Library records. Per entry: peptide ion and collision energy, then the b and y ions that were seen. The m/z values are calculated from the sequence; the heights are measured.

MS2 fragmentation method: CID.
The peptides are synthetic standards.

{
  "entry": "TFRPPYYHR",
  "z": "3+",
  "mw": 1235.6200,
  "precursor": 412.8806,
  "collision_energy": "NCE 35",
  "peaks": {"156.593": [0.030, "y2^2+"],"175.119": [0.070, "y1"],"203.116": [0.030, "b3^2+"],"238.124": [0.110, "y3^2+"],"249.123": [0.140, "b2"],"251.642": [0.050, "b4^2+"],"300.169": [0.110, "b5^2+"],"312.178": [0.190, "y2"],"368.182": [0.240, "y5^2+"],"381.700": [0.140, "b6^2+"],"405.224": [0.050, "b3"],"416.709": [0.020, "y6^2+"],"463.232": [0.080, "b7^2+"],"475.241": [0.470, "y3"],"494.759": [1.000, "y7^2+"],"502.277": [0.040, "b4"],"531.761": [0.050, "b8^2+"],"568.293": [0.510, "y8^2+"],"599.330": [0.030, "b5"],"638.305": [0.070, "y4"],"735.357": [0.020, "y5"],"762.393": [0.070, "b6"],"832.410": [0.020, "y6"],"925.457": [0.010, "b7"]}
}

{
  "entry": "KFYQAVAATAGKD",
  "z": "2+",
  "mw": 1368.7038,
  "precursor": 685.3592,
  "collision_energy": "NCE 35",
  "peaks": {"262.140": [0.103, "y2"],"276.171": [0.144, "b2"],"319.161": [0.268, "y3"],"390.198": [0.227, "y4"],"439.234": [0.155, "b3"],"440.240": [0.031, "b8^2+"],"491.246": [0.464, "y5"],"526.282": [0.010, "b10^2+"],"547.777": [0.021, "y11^2+"],"554.793": [0.041, "b11^2+"],"562.283": [0.443, "y6"],"567.293": [0.082, "b4"],"618.840": [0.155, "b12^2+"],"621.312": [0.217, "y12^2+"],"633.320": [1.000, "y7"],"638.330": [0.217, "b5"],"732.389": [0.402, "y8"],"737.398": [0.701, "b6"],"803.426": [0.608, "y9"],"808.435": [0.485, "b7"],"879.472": [0.516, "b8"],"931.484": [0.371, "y10"],"980.520": [0.485, "b9"],"1051.557": [0.763, "b10"],"1094.548": [1.000, "y11"],"1108.579": [0.752, "b11"],"1241.616": [0.928, "y12"]}
}

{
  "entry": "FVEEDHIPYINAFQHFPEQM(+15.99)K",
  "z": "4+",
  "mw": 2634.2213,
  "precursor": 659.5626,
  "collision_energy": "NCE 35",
  "peaks": {"247.144": [0.050, "b2"],"379.161": [0.020, "b6^2+"],"422.207": [0.040, "y3"],"435.703": [0.030, "b7^2+"],"502.578": [0.010, "y12^3+"],"530.748": [0.010, "y8^2+"],"551.249": [0.010, "y4"],"565.761": [0.020, "b9^2+"],"589.284": [0.290, "y14^3+"],"604.282": [0.040, "y9^2+"],"614.293": [0.010, "b15^3+"],"622.303": [0.030, "b10^2+"],"626.978": [0.030, "y15^3+"],"639.800": [0.020, "y10^2+"],"648.302": [0.050, "y5"],"672.665": [0.010, "y16^3+"],"696.822": [0.110, "y11^2+"],"711.007": [0.040, "y17^3+"],"714.843": [0.020, "b12^2+"],"753.364": [0.070, "y12^2+"],"754.021": [0.060, "y18^3+"],"757.315": [0.060, "b6"],"795.371": [0.020, "y6"],"797.035": [1.000, "y19^3+"],"830.058": [0.080, "y20^3+"],"830.379": [0.050, "b20^3+"],"834.896": [0.020, "y13^2+"],"852.407": [0.010, "b14^2+"],"870.399": [0.080, "b7"],"883.422": [0.380, "y14^2+"],"1130.515": [0.020, "b9"]}
}

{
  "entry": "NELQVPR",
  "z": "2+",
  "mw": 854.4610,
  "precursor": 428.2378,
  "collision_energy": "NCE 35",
  "peaks": {"175.119": [0.020, "y1"],"244.093": [0.490, "b2"],"272.172": [0.370, "y2"],"306.695": [0.020, "y5^2+"],"357.177": [0.350, "b3"],"371.240": [0.350, "y3"],"485.235": [0.120, "b4"],"499.299": [0.640, "y4"],"584.304": [0.160, "b5"],"612.383": [1.000, "y5"]}
}

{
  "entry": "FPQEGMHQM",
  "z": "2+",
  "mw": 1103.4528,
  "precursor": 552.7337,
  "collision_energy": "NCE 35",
  "peaks": {"245.128": [0.090, "b2"],"273.612": [0.020, "y4^2+"],"278.117": [0.080, "y2"],"366.644": [0.020, "y6^2+"],"373.187": [0.040, "b3"],"414.179": [0.030, "b7^2+"],"415.176": [0.120, "y3"],"430.673": [0.110, "y7^2+"],"478.208": [0.730, "b8^2+"],"479.199": [1.000, "y8^2+"],"502.230": [0.110, "b4"],"546.216": [0.040, "y4"],"603.238": [0.170, "y5"],"690.292": [0.070, "b6"],"732.280": [0.130, "y6"],"827.350": [0.310, "b7"],"860.339": [0.150, "y7"],"955.409": [0.030, "b8"],"957.392": [0.030, "y8"]}
}

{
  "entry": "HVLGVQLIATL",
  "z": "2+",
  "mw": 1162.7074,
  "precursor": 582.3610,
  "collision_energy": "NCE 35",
  "peaks": {"233.150": [0.100, "y2"],"304.187": [0.070, "y3"],"374.229": [0.020, "b7^2+"],"417.271": [0.020, "y4"],"430.771": [0.100, "b8^2+"],"466.290": [0.240, "b9^2+"],"506.309": [0.040, "b5"],"516.814": [1.000, "b10^2+"],"530.355": [0.030, "y5"],"634.367": [0.020, "b6"],"658.413": [0.030, "y6"],"747.451": [0.040, "b7"],"860.535": [0.190, "b8"],"931.572": [0.160, "b9"],"1032.620": [0.050, "b10"]}
}

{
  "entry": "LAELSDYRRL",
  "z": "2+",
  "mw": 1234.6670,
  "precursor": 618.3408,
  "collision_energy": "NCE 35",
  "peaks": {"185.128": [0.020, "b2"],"288.203": [0.020, "y2"],"314.171": [0.060, "b3"],"405.217": [0.040, "y6^2+"],"427.255": [0.040, "b4"],"461.759": [0.160, "y7^2+"],"526.280": [0.030, "y8^2+"],"552.793": [0.100, "b9^2+"],"561.799": [1.000, "y9^2+"],"607.367": [0.130, "y4"],"629.314": [0.020, "b6"],"792.377": [0.080, "b7"],"948.479": [0.020, "b8"]}
}

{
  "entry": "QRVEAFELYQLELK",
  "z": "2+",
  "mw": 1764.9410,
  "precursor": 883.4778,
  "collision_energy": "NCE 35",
  "peaks": {"260.197": [0.103, "y2"],"285.167": [0.034, "b2"],"384.235": [0.034, "b3"],"389.239": [0.086, "y3"],"430.717": [0.052, "b7^2+"],"487.259": [0.069, "b8^2+"],"502.324": [0.207, "y4"],"513.278": [0.190, "b4"],"568.790": [0.138, "b9^2+"],"584.315": [0.086, "b5"],"630.382": [0.172, "y5"],"632.820": [0.293, "b10^2+"],"689.362": [0.241, "b11^2+"],"731.383": [0.293, "b6"],"753.883": [0.155, "b12^2+"],"793.445": [0.379, "y6"],"810.425": [0.241, "b13^2+"],"819.448": [0.138, "y13^2+"],"860.426": [0.672, "b7"],"906.529": [0.310, "y7"],"973.510": [0.689, "b8"],"1035.572": [0.155, "y8"],"1136.573": [0.586, "b9"],"1182.641": [0.155, "y9"],"1253.678": [0.328, "y10"],"1264.632": [0.535, "b10"],"1377.716": [0.414, "b11"],"1382.720": [0.086, "y11"],"1481.789": [0.138, "y12"],"1506.759": [1.000, "b12"],"1619.843": [0.310, "b13"],"1637.890": [0.052, "y13"]}
}

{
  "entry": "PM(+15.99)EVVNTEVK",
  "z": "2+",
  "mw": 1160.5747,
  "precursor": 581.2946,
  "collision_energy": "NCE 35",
  "peaks": {"245.095": [0.210, "b2"],"246.181": [0.180, "y2"],"345.195": [0.020, "y6^2+"],"374.138": [0.140, "b3"],"375.224": [0.050, "y3"],"459.251": [0.040, "y8^2+"],"473.206": [0.210, "b4"],"476.271": [0.070, "y4"],"532.768": [0.100, "y9^2+"],"572.275": [1.000, "b5"],"590.314": [0.150, "y5"],"686.318": [0.050, "b6"],"689.383": [0.360, "y6"],"787.365": [0.030, "b7"],"788.451": [0.310, "y7"],"916.408": [0.210, "b8"],"917.494": [0.820, "y8"],"1015.477": [0.110, "b9"],"1064.529": [0.130, "y9"]}
}

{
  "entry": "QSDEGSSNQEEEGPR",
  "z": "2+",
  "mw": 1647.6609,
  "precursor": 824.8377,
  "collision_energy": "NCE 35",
  "peaks": {"272.172": [0.150, "y2"],"329.193": [0.650, "y3"],"331.125": [0.100, "b3"],"458.236": [0.500, "y4"],"517.189": [0.100, "b5"],"523.231": [0.100, "y9^2+"],"587.278": [0.600, "y5"],"595.258": [0.050, "y11^2+"],"659.779": [0.300, "y12^2+"],"691.253": [0.100, "b7"],"716.321": [0.750, "y6"],"717.292": [0.350, "y13^2+"],"760.808": [0.350, "y14^2+"],"844.380": [0.900, "y7"],"933.354": [0.050, "b9"],"958.422": [0.650, "y8"],"1045.454": [1.000, "y9"],"1062.397": [0.100, "b10"],"1132.487": [0.400, "y10"],"1189.508": [0.550, "y11"],"1191.440": [0.150, "b11"],"1318.551": [0.250, "y12"],"1320.482": [0.150, "b12"],"1377.504": [0.100, "b13"],"1433.578": [0.100, "y13"]}
}

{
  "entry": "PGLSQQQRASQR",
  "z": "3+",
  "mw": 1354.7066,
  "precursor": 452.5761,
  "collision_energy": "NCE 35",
  "peaks": {"155.081": [0.050, "b2"],"268.166": [0.030, "b3"],"309.178": [0.010, "y5^2+"],"355.198": [0.010, "b4"],"373.207": [0.020, "y6^2+"],"437.236": [0.040, "y7^2+"],"501.265": [0.060, "y8^2+"],"544.781": [0.270, "y9^2+"],"591.305": [0.010, "b11^2+"],"601.323": [0.240, "y10^2+"],"629.834": [1.000, "y11^2+"]}
}